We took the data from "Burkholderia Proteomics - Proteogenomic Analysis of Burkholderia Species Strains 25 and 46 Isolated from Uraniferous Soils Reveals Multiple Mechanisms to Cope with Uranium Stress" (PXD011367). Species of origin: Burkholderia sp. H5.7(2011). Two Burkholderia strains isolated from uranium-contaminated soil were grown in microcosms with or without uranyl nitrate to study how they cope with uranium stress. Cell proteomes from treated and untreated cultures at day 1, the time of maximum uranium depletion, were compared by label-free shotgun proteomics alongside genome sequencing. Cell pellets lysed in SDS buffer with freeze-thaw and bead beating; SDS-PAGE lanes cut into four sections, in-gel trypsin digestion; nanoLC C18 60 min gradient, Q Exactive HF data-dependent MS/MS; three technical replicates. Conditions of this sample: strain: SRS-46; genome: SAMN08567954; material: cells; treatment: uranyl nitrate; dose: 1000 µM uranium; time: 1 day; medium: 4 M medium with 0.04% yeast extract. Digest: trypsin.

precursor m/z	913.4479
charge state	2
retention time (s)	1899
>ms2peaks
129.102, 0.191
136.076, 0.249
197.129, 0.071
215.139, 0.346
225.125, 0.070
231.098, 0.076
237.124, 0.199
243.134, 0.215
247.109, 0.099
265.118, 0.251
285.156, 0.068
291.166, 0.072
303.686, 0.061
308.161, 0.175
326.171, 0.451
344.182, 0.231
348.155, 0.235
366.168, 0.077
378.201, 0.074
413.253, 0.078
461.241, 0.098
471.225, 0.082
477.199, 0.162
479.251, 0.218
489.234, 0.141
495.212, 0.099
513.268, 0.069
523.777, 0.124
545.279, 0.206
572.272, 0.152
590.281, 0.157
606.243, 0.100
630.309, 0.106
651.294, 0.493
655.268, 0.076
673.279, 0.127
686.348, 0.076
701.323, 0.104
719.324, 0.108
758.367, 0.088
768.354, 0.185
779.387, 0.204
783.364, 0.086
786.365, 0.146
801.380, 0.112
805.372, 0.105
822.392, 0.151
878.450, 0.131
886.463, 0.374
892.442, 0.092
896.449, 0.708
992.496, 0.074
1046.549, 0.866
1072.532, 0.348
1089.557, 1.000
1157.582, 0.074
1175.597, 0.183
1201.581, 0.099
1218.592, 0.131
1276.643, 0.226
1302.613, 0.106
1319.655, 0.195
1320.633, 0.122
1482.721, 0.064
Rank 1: EITYTEPAVK(carb)GDTSSGK (prob. 90%)
Modifications: carbamylation on K10; Elemental formula: C77H124N20O31; Calculated monoisotopic mass: 1824.8741 Da; Bond coverage: 12 of 16; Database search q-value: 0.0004
Identified fragments: 129.102 [y1-H2O]; 136.076 [immonium Y]; 215.139 [a2]; 225.125 [b2-H2O]; 231.098 [TE internal]; 237.124 [TY-CO internal]; 243.134 [b2]; 247.109 [TY-H2O internal]; 265.118 [TY internal]; 291.166 [y3]; 326.171 [b3-H2O]; 344.182 [b3]; 348.155 [TYT-H2O internal]; 366.168 [TYT internal]; 378.201 [y4]; 461.241 [y9 2+]; 479.251 [y5]; 489.234 [b4-H2O]; 495.212 [TYTE internal]; 545.279 [y11 2+]; 590.281 [b5-H2O]; 651.294 [y7]; 719.324 [b6-H2O]; 768.354 [b14 2+]; 783.364 [y15-H2O 2+]; 805.372 [y8-NH3]; 822.392 [y8]; 992.496 [y10]; 1072.532 [y11-NH3]; 1089.557 [y11]; 1157.582 [b10-H2O]; 1175.597 [b10]; 1201.581 [y12-NH3]; 1218.592 [y12]; 1302.613 [y13-NH3]; 1319.655 [y13]; 1482.721 [y14]